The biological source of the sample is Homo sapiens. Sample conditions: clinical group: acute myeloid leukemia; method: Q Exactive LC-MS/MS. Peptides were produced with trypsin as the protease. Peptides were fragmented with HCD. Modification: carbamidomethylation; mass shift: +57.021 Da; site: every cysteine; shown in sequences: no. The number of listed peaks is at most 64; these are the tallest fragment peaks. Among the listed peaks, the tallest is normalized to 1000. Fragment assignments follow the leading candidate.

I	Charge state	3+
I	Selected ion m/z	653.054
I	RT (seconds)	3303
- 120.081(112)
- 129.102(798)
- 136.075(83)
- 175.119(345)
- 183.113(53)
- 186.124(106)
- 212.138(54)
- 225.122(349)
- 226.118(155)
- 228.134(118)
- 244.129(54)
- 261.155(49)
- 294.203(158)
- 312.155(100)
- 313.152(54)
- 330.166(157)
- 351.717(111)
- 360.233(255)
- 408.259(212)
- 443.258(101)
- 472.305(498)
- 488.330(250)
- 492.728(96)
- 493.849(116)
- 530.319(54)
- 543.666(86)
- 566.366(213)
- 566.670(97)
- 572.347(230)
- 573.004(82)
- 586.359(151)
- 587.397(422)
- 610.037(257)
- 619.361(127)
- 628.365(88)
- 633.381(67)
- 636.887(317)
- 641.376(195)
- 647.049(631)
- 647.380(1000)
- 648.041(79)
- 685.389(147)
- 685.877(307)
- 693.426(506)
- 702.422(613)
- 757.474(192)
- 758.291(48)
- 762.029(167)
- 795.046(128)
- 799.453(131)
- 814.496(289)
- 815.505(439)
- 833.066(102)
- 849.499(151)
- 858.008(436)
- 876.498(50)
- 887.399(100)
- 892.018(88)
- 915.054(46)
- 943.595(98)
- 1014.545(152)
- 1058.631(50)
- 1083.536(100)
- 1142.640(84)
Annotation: 175.119 y1; 186.124 int(KG); 225.122 b2-H2O; 244.129 int(DK); 294.203 y5 2+; 312.155 b3-H2O; 330.166 b3; 351.717 y6 2+; 360.233 y3; 408.259 y7 2+; 443.258 int(LSNK); 472.305 y8 2+; 488.330 y4; 572.347 y15 3+; 586.359 y10 2+; 587.397 y5; 610.037 y16 3+; 619.361 b11-H2O 2+; 628.365 b11 2+; 636.887 y11 2+; 647.049 p-H2O 3+; 647.380 p-NH3 3+; 685.389 b6; 685.877 b12 2+; 693.426 y12 2+; 702.422 y6; 757.474 y13 2+; 799.453 b14 2+; 814.496 y14 2+; 815.505 y7; 849.499 y15-NH3 2+; 858.008 y15 2+; 892.018 b16 2+; 943.595 y8; 1014.545 b9; 1058.631 y9; 1142.640 b10
Putative IDs:
* [+42.0106]-SLSNKLTLDKLDVKGKR - very high
Modified residues: acetylation on the N-terminus; Molecular formula: C85H153N25O27; Calculated mass: 1956.1368 Da; Precursor neutral mass: 1956.140 Da